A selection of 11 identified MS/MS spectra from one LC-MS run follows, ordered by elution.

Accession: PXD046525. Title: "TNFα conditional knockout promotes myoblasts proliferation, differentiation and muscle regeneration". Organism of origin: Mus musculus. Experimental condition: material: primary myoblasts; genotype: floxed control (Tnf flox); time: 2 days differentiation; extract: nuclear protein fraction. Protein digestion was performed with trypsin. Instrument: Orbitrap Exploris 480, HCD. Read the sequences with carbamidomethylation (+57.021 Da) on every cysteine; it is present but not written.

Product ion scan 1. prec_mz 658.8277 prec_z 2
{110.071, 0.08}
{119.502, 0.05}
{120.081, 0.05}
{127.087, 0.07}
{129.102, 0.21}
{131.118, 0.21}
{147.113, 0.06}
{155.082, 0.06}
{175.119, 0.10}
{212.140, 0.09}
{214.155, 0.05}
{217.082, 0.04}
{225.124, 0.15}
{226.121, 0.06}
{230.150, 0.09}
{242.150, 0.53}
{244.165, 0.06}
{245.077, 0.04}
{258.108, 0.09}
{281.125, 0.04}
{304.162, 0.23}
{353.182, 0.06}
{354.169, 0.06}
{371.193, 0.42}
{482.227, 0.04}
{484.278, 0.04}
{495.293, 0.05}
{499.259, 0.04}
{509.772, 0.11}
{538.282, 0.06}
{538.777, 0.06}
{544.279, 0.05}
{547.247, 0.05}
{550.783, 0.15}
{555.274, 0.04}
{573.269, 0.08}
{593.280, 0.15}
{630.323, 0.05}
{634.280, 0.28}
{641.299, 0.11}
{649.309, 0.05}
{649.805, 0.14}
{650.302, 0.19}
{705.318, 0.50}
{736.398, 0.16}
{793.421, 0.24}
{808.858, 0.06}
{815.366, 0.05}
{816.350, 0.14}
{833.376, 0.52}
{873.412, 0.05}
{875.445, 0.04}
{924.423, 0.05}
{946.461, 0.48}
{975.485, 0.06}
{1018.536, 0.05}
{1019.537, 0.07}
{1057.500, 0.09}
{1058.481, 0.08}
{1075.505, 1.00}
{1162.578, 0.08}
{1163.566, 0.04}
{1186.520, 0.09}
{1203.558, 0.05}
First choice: IQELQASQDER
Confidence: near certain, 99%
Competing matches: n/a
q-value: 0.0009; Species: Mus musculus
Labelled peaks: 175.119 [y1] | 214.155 [a2] | 217.082 [int(DE-CO)] | 225.124 [b2-NH3] | 242.150 [b2] | 245.077 [int(DE)] | 258.108 [int(QE)] | 304.162 [y2] | 353.182 [b3-H2O] | 354.169 [b3-NH3] | 371.193 [b3] | 484.278 [b4] | 547.247 [y4] | 593.280 [y10-H2O(2+)] | 634.280 [y5] | 705.318 [y6] | 815.366 [y7-H2O] | 816.350 [y7-NH3] | 833.376 [y7] | 946.461 [y8] | 1057.500 [y9-H2O] | 1058.481 [y9-NH3] | 1075.505 [y9] | 1203.558 [y10]
Likely also present: GPSGPQGPSGPPGPK, charge 2, m/z 658.83; its peaks: 147.113 [y1] | 155.082 [b2] | 244.165 [y2] | 495.293 [y5] | 736.398 [y8] | 793.421 [y9] | 1018.536 [y11]

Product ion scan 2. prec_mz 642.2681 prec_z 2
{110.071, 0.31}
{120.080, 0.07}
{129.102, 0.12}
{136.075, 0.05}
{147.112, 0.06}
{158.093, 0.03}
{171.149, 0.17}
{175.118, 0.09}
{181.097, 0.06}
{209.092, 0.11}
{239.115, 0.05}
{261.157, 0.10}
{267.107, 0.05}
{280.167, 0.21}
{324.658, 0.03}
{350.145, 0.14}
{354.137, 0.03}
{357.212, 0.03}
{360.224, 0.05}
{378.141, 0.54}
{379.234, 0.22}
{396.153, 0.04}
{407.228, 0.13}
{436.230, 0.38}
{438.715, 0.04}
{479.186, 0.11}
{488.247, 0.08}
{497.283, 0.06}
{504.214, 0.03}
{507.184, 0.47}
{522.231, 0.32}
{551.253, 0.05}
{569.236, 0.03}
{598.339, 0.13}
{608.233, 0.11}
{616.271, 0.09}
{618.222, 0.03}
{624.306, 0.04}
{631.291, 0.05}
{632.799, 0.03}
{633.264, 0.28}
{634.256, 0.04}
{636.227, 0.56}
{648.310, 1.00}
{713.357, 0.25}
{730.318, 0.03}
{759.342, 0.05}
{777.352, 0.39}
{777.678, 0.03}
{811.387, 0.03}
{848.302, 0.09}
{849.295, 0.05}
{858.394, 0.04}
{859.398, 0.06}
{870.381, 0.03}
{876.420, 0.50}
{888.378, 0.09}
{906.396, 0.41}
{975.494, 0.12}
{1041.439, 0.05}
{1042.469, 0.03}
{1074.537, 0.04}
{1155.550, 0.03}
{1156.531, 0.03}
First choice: (pyro)-QEHEEPDGGFR
Confidence: near certain, 99%
Competing matches: n/a
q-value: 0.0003; Species: Mus musculus
Labelled peaks: 110.071 [imm(H)] | 120.080 [imm(F)] | 158.093 [y1-NH3] | 175.118 [y1] | 239.115 [int(EH-CO)] | 267.107 [int(EH)] | 324.658 [y6(2+)] | 350.145 [a3] | 378.141 [b3] | 396.153 [int(EHE)] | 436.230 [y4] | 479.186 [a4] | 507.184 [b4] | 522.231 [y9(2+)] | 551.253 [y5] | 608.233 [a5] | 618.222 [b5-H2O] | 631.291 [y6-NH3] | 633.264 [p-H2O(2+)] | 636.227 [b5] | 648.310 [y6] | 759.342 [y7-H2O] | 777.352 [y7] | 848.302 [b7] | 888.378 [y8-H2O] | 906.396 [y8]

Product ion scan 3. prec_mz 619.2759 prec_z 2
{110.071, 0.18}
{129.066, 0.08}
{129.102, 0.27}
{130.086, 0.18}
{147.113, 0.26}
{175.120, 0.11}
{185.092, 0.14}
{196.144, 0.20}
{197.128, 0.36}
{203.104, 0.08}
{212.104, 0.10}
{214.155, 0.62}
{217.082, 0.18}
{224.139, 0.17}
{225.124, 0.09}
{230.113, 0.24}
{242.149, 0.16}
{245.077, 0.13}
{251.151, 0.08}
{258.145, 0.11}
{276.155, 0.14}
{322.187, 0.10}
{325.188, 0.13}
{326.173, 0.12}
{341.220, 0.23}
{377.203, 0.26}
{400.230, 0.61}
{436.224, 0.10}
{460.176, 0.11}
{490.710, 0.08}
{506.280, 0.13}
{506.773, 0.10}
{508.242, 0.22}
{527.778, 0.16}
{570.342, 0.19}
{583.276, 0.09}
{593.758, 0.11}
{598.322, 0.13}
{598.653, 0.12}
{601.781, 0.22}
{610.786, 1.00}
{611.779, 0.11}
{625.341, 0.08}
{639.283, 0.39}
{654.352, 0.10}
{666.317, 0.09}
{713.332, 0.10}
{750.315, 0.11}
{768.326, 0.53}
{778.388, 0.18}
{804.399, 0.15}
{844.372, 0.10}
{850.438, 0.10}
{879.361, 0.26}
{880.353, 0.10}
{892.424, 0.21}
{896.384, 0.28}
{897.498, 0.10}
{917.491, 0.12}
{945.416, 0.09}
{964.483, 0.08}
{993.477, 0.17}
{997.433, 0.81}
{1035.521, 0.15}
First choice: (pyro)-QLTQEM(ox)MTEK
Confidence: very likely, 95%
Competing matches: n/a
Species: Mus musculus
Labelled peaks: 129.102 [y1-H2O] | 130.086 [y1-NH3] | 147.113 [y1] | 197.128 [a2] | 225.124 [b2] | 258.145 [y2-H2O] | 276.155 [y2] | 326.173 [b3] | 377.203 [y3] | 436.224 [b4-H2O] | 508.242 [y4] | 583.276 [b5]

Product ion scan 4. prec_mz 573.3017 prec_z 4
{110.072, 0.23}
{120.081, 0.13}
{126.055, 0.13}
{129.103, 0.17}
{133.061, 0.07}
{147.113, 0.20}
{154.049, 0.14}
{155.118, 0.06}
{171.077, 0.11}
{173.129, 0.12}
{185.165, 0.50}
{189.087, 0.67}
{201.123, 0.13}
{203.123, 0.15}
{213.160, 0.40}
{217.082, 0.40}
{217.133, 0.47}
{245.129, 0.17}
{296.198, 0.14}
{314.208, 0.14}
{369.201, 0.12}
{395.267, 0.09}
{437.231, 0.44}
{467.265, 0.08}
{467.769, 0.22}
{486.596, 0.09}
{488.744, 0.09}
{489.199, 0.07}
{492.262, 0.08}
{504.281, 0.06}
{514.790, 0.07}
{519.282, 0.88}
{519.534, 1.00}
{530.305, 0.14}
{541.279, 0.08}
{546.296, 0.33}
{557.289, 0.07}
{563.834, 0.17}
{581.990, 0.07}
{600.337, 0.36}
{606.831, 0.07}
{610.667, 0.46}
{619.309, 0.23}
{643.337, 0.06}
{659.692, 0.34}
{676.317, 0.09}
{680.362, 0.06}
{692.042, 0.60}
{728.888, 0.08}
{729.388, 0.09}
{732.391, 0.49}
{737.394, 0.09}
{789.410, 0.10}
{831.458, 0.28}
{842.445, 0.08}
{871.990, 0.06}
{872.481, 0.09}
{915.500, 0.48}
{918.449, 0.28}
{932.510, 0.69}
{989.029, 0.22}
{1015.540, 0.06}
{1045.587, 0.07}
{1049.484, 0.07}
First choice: SEPFSTSLRPEPPKHPENIK
Confidence: very likely, 90%
Competing matches: n/a
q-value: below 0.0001; Species: Mus musculus
Labelled peaks: 110.072 [imm(H)] | 120.081 [imm(F)] | 129.103 [y1-H2O] | 147.113 [y1] | 189.087 [a2] | 217.082 [b2] | 369.201 [y6(2+)] | 519.282 [y18(4+)] | 519.534 [y18(4+) iso1] | 530.305 [y9(2+)] | 600.337 [y5] | 610.667 [y16(3+)] | 659.692 [y17(3+)] | 692.042 [y18(3+)] | 737.394 [y6] | 871.990 [y15(2+)] | 915.500 [y16(2+)] | 989.029 [y17(2+)]

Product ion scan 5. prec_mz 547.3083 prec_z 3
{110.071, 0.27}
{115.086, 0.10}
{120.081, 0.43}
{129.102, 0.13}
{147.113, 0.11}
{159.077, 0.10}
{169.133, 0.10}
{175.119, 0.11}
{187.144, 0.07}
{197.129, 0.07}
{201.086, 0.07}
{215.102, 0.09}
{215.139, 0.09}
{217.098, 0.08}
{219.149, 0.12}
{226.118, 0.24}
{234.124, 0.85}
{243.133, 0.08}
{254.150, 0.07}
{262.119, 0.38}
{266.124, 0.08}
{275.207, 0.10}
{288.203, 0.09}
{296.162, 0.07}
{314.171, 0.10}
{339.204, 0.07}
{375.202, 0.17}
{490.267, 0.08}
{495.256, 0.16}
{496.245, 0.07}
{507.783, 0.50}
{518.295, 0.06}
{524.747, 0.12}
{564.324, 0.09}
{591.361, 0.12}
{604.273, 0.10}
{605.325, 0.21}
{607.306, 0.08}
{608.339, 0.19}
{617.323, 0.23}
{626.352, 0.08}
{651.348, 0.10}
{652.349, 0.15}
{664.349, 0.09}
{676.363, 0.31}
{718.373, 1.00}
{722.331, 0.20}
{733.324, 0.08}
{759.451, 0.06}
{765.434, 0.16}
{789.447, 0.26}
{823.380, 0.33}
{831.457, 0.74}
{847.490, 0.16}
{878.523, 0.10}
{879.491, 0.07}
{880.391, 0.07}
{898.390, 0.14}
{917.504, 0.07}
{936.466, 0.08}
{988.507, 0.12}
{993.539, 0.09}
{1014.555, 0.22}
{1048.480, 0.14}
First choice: QALEALPQLASGADKK
Confidence: near certain, 99%
Competing matches: n/a
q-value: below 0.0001; Species: Mus musculus
Labelled peaks: 129.102 [y1-H2O] | 147.113 [y1] | 275.207 [y2] | 296.162 [b3-NH3] | 314.171 [int(ALE)] | 339.204 [int(LPQ)] | 495.256 [b5-H2O] | 496.245 [b5-NH3] | 507.783 [y10(2+)] | 518.295 [y5] | 564.324 [y11(2+)] | 605.325 [y6] | 608.339 [b6-H2O] | 626.352 [b6] | 676.363 [y7] | 789.447 [y8] | 917.504 [y9] | 1014.555 [y10]
Likely also present: NFITAEELR, charge 2, m/z 546.79; its peaks: 175.119 [y1] | 262.119 [b2] | 288.203 [y2] | 375.202 [b3] | 617.323 [y5] | 718.373 [y6] | 831.457 [y7]

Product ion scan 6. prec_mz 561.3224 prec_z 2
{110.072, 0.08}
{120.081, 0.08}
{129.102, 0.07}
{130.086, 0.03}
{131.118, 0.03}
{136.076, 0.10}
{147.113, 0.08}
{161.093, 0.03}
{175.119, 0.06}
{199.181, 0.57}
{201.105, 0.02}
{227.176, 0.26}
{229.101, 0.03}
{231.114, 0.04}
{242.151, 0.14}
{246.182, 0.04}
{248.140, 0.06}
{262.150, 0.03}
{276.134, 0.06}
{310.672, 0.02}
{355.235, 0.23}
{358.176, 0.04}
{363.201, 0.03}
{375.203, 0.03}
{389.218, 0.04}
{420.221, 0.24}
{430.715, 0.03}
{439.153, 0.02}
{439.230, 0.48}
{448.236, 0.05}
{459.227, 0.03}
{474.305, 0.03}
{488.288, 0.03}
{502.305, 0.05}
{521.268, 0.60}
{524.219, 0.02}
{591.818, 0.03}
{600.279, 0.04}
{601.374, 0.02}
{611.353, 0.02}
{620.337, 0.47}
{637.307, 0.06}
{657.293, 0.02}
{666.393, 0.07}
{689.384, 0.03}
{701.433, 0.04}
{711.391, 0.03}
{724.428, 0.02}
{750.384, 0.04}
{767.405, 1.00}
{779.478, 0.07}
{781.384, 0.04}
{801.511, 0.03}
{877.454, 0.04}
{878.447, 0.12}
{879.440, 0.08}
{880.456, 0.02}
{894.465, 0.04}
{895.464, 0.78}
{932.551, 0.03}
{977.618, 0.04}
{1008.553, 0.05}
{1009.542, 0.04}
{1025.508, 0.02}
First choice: LLQFVTGTSR
Confidence: near certain, 98%
Competing matches: n/a
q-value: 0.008
Labelled peaks: 120.081 [imm(F)] | 175.119 [y1] | 199.181 [a2] | 227.176 [b2] | 242.151 [int(LQ)] | 248.140 [int(QF-CO)] | 262.150 [y2] | 276.134 [int(QF)] | 310.672 [y6(2+)] | 355.235 [b3] | 363.201 [y3] | 375.203 [y7-H2O(2+)] | 389.218 [int(LQF)] | 420.221 [y4] | 439.230 [y8-H2O(2+)] | 448.236 [y8(2+)] | 474.305 [a4] | 488.288 [int(LQFV)] | 502.305 [b4] | 521.268 [y5] | 601.374 [b5] | 620.337 [y6] | 750.384 [y7-NH3] | 767.405 [y7] | 877.454 [y8-H2O] | 895.464 [y8] | 1008.553 [y9]

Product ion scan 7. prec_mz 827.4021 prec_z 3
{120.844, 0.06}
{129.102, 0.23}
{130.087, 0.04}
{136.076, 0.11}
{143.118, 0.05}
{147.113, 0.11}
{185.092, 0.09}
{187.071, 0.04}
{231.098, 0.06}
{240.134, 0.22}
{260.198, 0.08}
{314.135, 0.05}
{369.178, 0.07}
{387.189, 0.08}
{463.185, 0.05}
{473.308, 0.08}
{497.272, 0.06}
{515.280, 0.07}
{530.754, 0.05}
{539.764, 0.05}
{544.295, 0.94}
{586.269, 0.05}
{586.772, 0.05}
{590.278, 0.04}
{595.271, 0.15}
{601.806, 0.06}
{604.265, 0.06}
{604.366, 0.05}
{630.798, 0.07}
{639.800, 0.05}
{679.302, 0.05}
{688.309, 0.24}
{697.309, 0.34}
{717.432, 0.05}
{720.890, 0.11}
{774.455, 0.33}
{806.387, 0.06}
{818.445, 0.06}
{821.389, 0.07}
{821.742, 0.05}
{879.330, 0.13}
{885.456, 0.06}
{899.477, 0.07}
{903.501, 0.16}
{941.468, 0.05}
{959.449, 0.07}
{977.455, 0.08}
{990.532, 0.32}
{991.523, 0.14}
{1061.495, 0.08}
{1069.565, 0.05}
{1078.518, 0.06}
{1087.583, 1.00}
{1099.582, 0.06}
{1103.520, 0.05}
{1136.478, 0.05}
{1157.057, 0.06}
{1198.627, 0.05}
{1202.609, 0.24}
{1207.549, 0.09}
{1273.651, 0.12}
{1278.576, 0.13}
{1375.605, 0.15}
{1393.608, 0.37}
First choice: EKEKPSYDTEADPSEGLMNVLK
Confidence: near certain, 99%
Competing matches: n/a
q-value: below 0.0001; Species: Mus musculus
Labelled peaks: 129.102 [y1-H2O] | 130.087 [y1-NH3] | 136.076 [imm(Y)] | 147.113 [y1] | 185.092 [b3-H2O(2+)] | 187.071 [int(AD)] | 231.098 [int(TE)] | 240.134 [b2-H2O] | 260.198 [y2] | 314.135 [int(PSE)] | 369.178 [b3-H2O] | 387.189 [b3] | 463.185 [int(PSYD)] | 473.308 [y4] | 497.272 [b4-H2O] | 515.280 [b4] | 530.754 [b9-H2O(2+)] | 539.764 [b9(2+)] | 544.295 [y10(2+)] | 595.271 [b10-H2O(2+)] | 601.806 [y11(2+)] | 630.798 [b11-H2O(2+)] | 639.800 [b11(2+)] | 688.309 [b12-H2O(2+)] | 697.309 [b12(2+)] | 717.432 [y6] | 774.455 [y7] | 821.389 [p-H2O(3+)] | 903.501 [y8] | 959.449 [b8-H2O] | 977.455 [b8] | 990.532 [y9] | 1061.495 [b9-NH3] | 1069.565 [y10-H2O] | 1078.518 [b9] | 1087.583 [y10] | 1103.520 [y20-NH3(2+)] | 1202.609 [y11] | 1207.549 [b10] | 1273.651 [y12] | 1278.576 [b11] | 1375.605 [b12-H2O] | 1393.608 [b12]

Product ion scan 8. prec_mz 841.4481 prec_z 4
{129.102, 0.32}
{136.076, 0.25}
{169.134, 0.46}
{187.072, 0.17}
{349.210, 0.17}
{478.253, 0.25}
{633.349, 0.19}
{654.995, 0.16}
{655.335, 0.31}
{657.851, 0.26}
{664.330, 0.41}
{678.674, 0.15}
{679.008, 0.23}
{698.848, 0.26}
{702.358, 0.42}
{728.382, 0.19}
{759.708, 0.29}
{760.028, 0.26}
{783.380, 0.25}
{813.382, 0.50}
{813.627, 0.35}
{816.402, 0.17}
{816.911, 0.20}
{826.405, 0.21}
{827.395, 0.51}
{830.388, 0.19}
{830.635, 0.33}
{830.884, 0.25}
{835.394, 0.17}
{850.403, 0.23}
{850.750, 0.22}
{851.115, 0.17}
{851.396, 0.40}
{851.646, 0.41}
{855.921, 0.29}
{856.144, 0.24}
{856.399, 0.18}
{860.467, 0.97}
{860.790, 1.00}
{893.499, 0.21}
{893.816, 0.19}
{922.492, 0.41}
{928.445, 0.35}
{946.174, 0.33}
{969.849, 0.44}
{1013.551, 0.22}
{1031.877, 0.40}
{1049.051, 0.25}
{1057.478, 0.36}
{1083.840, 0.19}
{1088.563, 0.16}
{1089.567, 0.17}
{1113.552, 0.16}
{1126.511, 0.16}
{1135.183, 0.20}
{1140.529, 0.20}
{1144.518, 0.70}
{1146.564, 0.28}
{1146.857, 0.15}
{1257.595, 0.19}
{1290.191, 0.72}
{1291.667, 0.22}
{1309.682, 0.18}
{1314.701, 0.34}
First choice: VGLGEAASVPGTVKPEDKLEAPELDLDSELRK
Confidence: very likely, 90%
Competing matches: n/a
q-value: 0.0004; Species: Mus musculus
Labelled peaks: 129.102 [a2] | 657.851 [y11(2+)] | 922.492 [y25(3+)] | 946.174 [y26(3+)] | 969.849 [y27(3+)] | 1031.877 [y29(3+)] | 1049.051 [y18(2+)] | 1088.563 [y31(3+)] | 1290.191 [y23(2+)] | 1314.701 [y11]

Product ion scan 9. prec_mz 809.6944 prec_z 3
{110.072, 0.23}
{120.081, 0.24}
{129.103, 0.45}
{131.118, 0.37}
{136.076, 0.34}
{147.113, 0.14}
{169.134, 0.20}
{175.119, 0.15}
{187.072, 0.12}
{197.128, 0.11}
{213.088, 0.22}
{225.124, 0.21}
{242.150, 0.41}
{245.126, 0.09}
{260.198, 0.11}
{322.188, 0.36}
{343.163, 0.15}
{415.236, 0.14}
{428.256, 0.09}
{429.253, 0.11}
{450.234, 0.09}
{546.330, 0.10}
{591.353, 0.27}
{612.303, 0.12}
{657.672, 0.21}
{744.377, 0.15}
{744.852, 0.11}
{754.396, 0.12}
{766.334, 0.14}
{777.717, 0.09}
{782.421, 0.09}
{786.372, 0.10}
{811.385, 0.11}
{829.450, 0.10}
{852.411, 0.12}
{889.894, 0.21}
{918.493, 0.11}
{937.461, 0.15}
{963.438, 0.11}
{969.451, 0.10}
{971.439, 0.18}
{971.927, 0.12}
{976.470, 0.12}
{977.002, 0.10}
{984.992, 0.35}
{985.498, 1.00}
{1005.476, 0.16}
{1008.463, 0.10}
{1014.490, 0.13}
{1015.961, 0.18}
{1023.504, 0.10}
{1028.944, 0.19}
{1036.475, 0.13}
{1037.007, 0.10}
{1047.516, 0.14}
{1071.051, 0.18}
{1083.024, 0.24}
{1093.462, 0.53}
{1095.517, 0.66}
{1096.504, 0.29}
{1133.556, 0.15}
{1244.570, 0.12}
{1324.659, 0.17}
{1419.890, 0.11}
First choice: LQEDYCMYTKPEDFVADFR
Confidence: near certain, 99%
Competing matches: n/a
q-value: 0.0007; Species: Mus musculus
Labelled peaks: 120.081 [imm(F)] | 136.076 [imm(Y)] | 175.119 [y1] | 225.124 [b2-NH3] | 242.150 [b2] | 322.188 [y2] | 612.303 [y10(2+)] | 754.396 [y6] | 889.894 [y14(2+)] | 971.439 [y15(2+)] | 1028.944 [y16(2+)] | 1093.462 [y17(2+)] | 1095.517 [y9] | 1324.659 [y11]

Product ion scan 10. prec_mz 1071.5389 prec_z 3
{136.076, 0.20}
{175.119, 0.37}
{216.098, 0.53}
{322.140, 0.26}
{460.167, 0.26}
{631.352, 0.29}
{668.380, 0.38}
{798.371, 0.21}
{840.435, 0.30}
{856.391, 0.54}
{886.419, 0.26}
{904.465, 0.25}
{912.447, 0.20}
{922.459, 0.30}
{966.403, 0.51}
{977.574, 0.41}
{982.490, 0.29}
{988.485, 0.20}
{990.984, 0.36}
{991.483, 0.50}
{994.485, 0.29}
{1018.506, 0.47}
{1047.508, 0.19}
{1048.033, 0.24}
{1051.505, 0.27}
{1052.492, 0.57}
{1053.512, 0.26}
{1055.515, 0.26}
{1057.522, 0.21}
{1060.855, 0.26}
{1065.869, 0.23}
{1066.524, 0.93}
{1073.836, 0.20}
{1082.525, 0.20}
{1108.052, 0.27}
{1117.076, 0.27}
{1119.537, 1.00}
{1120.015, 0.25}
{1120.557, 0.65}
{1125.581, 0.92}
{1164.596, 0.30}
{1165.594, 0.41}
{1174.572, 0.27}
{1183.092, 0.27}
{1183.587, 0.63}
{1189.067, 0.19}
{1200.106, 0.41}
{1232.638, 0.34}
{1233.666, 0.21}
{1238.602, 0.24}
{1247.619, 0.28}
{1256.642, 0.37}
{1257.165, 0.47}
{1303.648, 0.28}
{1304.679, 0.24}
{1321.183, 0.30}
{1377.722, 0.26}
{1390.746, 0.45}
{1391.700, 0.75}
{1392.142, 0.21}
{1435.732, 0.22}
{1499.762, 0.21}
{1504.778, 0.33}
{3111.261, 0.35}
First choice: SQEDLEIALTHKDDNISALTNCITQLNR
Confidence: very likely, 90%
Competing matches: n/a
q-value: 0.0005; Species: Mus musculus
Labelled peaks: 175.119 [y1] | 216.098 [b2] | 460.167 [b4] | 631.352 [y5] | 798.371 [b14(2+)] | 886.419 [b8] | 904.465 [y7] | 982.490 [b9-NH3] | 988.485 [y17(2+)] | 990.984 [b18(2+)] | 991.483 [b18(2+) iso1] | 1018.506 [y8] | 1047.508 [b19(2+)] | 1048.033 [y18-H2O(2+)] | 1065.869 [p-NH3(3+)] | 1082.525 [b10-H2O] | 1119.537 [y9] | 1232.638 [y10] | 1247.619 [y22-NH3(2+)]

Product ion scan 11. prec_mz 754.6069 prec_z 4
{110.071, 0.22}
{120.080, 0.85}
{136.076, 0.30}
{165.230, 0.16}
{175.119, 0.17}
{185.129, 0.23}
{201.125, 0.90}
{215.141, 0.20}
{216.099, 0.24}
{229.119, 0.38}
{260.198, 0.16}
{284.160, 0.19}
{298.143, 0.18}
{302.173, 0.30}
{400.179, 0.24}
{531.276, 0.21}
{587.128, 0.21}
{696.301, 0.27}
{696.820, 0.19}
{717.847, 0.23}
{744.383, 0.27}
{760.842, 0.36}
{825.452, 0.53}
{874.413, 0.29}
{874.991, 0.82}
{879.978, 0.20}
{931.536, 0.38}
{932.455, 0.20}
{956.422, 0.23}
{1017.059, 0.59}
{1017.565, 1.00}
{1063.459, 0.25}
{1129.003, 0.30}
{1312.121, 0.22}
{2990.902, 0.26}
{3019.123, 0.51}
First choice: STLINTLFNTNFEELESSHFCPCVR
Confidence: very likely, 90%
Competing matches: n/a
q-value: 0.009; Species: Mus musculus
Labelled peaks: 110.071 [imm(H)] | 120.080 [imm(F)] | 175.119 [y1] | 284.160 [b3-H2O] | 302.173 [b3] | 531.276 [y4] | 696.301 [y11(2+)] | 760.842 [y12(2+)] | 1063.459 [y17(2+)]